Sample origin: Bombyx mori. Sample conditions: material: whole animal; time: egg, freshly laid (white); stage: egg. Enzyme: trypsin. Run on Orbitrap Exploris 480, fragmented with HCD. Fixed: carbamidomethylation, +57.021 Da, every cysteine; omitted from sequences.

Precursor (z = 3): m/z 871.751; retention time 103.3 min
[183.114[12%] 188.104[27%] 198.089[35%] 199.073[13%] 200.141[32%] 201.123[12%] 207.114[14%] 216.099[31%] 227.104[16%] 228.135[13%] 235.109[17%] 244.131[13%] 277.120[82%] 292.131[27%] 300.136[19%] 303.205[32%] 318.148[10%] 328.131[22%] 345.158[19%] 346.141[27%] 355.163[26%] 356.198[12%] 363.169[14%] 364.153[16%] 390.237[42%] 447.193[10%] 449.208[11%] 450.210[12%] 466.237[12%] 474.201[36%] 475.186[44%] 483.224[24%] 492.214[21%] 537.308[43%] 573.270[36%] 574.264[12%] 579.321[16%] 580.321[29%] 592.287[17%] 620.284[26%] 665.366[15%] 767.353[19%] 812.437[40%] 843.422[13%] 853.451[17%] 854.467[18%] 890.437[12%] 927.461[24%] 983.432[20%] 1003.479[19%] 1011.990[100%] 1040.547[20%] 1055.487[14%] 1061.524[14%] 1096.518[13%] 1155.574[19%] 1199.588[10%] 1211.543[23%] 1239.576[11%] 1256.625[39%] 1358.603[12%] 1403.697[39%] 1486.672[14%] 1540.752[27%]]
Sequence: QSFEVPEQQHFTDLDFQFSK[+27.9949]K
Match probability: 85%
Other candidates: none
PTMs: formylation on K20 | Monoisotopic mass: 2612.2183 Da | Explained intensity: 71% | Protein match: Egg-specific protein (693022, Q17219) | Protein positions: 522-542 | Organism: Bombyx mori | Measured neutral mass: 2612.231 Da | Order not fixed by the main ion series: Q1-S2, P6-Q9, K20-K21
Annotation: 303.205 y2, 390.237 y3, 537.308 y4, 665.366 y5, 812.437 y6, 927.461 y7, 1040.547 y8, 1155.574 y9, 1256.625 y10, 1403.697 y11, 1540.752 y12, 1011.990 y16 2+, 1061.524 y17 2+, 1199.588 y19 2+, 216.099 b2, 363.169 b3, 492.214 b4, 1003.479 y16-NH3 2+, 198.089 b2-H2O, 199.073 b2-NH3, 345.158 b3-H2O, 346.141 b3-NH3, 474.201 b4-H2O, 475.186 b4-NH3, 573.270 b5-H2O, 1055.487 b9-H2O, 188.104 a2, 207.114 internal-SF-CO, 227.104 internal-PE, 235.109 internal-SF, 244.131 internal-SK[+27.9949], 277.120 internal-FE, 355.163 internal-PEQ, 364.153 internal-SFE, 483.224 internal-PEQQ, 620.284 internal-PEQQH, 767.353 internal-PEQQHF